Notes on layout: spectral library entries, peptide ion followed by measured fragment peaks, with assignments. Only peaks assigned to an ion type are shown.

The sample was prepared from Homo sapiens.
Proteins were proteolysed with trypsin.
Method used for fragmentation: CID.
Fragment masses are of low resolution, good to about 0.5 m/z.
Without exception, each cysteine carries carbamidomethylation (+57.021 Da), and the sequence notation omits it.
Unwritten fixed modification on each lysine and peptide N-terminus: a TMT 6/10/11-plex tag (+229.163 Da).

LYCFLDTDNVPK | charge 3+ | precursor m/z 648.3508
-----
{376.23, 71} = y1
{473.33, 872} = y2
{474.37, 85} = y2 iso1
{565.96, 38} = y8++
{571.92, 62} = b7++
{630.23, 92} = y9-H2O++
{639.37, 107} = y9++
{686.38, 99} = y4
{735.92, 1000} = b10++
{926.32, 29} = b5
{1041.41, 21} = b6
-----
P(correct): 99%